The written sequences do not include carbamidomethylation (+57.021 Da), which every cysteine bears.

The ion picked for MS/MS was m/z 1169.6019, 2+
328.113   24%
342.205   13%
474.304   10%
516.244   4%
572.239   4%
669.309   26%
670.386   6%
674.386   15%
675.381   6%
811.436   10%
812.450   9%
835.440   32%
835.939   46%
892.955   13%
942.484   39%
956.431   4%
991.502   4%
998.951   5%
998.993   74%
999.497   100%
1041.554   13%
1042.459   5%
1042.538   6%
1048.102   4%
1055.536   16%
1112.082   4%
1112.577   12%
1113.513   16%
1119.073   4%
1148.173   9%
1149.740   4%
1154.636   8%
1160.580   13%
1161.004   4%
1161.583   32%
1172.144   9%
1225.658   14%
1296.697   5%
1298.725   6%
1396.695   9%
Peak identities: y4 (474.304) | y6 +AE (674.386) | y7 +H (811.436) | y8 +M (942.484) | y9 +V (1041.554) | y10 +L (1154.636) | y11 +A (1225.658) | y12 +A (1296.697) | y15^2+ +PFE (835.440) | y16^2+ +D (892.955) | y18^2+ +PD (998.993) | y19^2+ +L (1055.536) | y20^2+ +L (1112.082) | b3 +DLL (342.205) | b6 +PDD (669.309) | b10 (1113.513) | b13 +ALV (1396.695) | precursor-H2O^2+ (1160.580) | int PDD (328.113) | int PFEAA (516.244) | int PDDPF (572.239) | y15^2+ isotope (835.939) | y18^2+ isotope (999.497)
Proposed peptide: DLLPDDPFEAALVMHAESLVR - almost certain
Modifications: none
Chemical formula: C104H164N26O33S
Calculated mass: 2337.1675 Da
Mass error: +9.3 ppm
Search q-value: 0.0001
Precursor neutral mass: 2337.189 Da
Order not fixed by the main ion series: P4-D5, P7-E9, A16-E17, S18-R21

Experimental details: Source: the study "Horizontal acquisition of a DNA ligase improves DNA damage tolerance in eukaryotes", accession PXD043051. The sample material stems from Adineta vaga. Conditions of this sample: material: whole animal soluble protein extract. Cleaved with trypsin. Mass spectrometer: timsTOF Pro.